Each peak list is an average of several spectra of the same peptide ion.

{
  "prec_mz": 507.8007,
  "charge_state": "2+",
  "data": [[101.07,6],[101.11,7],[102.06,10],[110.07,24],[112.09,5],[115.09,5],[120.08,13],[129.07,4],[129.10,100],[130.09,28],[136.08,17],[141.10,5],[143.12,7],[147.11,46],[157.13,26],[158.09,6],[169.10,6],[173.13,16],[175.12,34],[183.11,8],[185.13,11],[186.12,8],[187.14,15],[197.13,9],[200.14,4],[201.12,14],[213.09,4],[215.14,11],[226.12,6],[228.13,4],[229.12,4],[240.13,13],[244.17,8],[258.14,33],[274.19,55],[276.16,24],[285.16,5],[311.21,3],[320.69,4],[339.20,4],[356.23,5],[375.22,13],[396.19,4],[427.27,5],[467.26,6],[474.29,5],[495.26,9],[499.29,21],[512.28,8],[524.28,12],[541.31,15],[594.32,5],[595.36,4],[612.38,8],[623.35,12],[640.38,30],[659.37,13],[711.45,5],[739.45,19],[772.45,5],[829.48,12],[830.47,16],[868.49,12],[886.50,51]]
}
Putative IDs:
1. KGGLANVVEK - 99%
PTMs: none
Elemental formula: C44H79N13O14
From protein: Galactarate dehydratase (L-threo-forming) (garD, P39829)
Residues: 373-382
Taxon: Escherichia coli
Peak identities: a1 101.11, imm E 102.06, y1-H2O 129.10, y1-NH3 130.09, y1 147.11, internal-LA-CO 157.13, b2-NH3 169.10, internal-LA 185.13, b2 186.12, internal-VE-CO 201.12, b3-NH3 226.12, internal-GGL 228.13, internal-VE 229.12, y2-H2O 258.14, y2 276.16, internal-ANV 285.16, b7 2+ 320.69, b4-NH3 339.20, b4 356.23, y3 375.22, b5 427.27, y4 474.29, p-NH3 2+ 499.29, b6-NH3 524.28, b6 541.31, a7 612.38, b7-NH3 623.35, b7 640.38, y6 659.37, a8 711.45, b8 739.45, y8 829.48, b9 868.49, y9 886.50

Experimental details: The sample was sourced from Escherichia coli. Tandem mass spectra were obtained by HCD.